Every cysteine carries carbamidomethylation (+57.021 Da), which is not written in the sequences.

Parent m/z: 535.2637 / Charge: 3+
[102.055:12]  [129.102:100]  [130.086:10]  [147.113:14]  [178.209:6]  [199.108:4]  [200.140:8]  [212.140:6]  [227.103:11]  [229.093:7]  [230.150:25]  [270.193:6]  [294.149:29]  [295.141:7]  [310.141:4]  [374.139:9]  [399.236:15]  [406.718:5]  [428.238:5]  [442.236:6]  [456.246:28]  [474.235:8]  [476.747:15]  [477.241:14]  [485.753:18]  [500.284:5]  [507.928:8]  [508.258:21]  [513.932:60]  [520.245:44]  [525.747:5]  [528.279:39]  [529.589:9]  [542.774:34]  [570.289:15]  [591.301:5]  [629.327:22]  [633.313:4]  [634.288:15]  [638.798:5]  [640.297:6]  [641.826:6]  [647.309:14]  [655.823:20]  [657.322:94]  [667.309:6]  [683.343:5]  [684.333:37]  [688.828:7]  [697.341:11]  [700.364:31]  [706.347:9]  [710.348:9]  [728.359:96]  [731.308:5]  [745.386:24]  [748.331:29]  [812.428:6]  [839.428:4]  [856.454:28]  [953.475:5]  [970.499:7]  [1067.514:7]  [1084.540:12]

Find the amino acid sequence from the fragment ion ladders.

Neutral mass 1602.769 Da (precursor m/z 535.2637, 3+).

From a start of water plus a proton (19.018), the y ions read from the C-terminal end:
y1 147.113: +128.095 = K
y2 294.149: +147.036 = M(+15.99)
y4 520.245: +226.096 = possibly E + P (order not shown)
y5 634.288: +114.043 = N
y6 748.331: +114.043 = N
Between the last y ion and the whole peptide (MH+): 855.45 = a gap, left open

Starting from a proton (1.007), the b series reads from the N-terminus:
b2 270.193: +269.186 = possibly L/I + R (order not shown)
b3 399.236: +129.043 = E
b4 528.279: +129.043 = E
b5 657.322: +129.043 = E
b6 728.359: +71.037 = A
b7 856.454: +128.095 = K
b8 970.499: +114.045 = N
b9 1084.540: +114.041 = N

Sequence with mass gaps: [269.186]EEEAKNN[226.096]M(ox)K.

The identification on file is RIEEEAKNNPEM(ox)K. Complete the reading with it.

269.186 = RI (calculated 269.185)
226.096 = PE (calculated 226.095)
Whole peptide: calculated 1602.767 Da, measured 1602.769.

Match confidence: 99%
Assignments: 102.06 -> E immonium | 129.10 -> y1-H2O | 130.09 -> y1-NH3 | 147.11 -> y1 | 199.11 -> int. PE-CO | 200.14 -> int. AK | 227.10 -> int. PE | 229.09 -> int. NN | 230.15 -> y2-CH4SO | 270.19 -> b2 | 294.15 -> y2 | 374.14 -> int. PEM(ox) | 399.24 -> b3 | 442.24 -> y8-CH4SO++ | 456.25 -> y4-CH4SO | 474.24 -> y8++ | 476.75 -> b8-H2O++ | 477.24 -> b8-NH3++ | 485.75 -> b8++ | 500.28 -> a4 | 513.93 -> precursor-CH4SO+++ | 520.25 -> y4 | 528.28 -> b4 | 529.59 -> precursor-NH3+++ | 542.77 -> b9++ | 570.29 -> y5-CH4SO | 591.30 -> b10++ | 629.33 -> a5 | 634.29 -> y5 | 640.30 -> b5-NH3 | 647.31 -> b11-NH3++ | 655.82 -> b11++ | 657.32 -> b5 | 684.33 -> y6-CH4SO | 700.36 -> a6 | 710.35 -> b6-H2O | 728.36 -> b6 | 731.31 -> y6-NH3 | 748.33 -> y6 | 812.43 -> y7-CH4SO | 839.43 -> b7-NH3 | 856.45 -> b7 | 953.48 -> b8-NH3 | 970.50 -> b8 | 1067.51 -> b9-NH3 | 1084.54 -> b9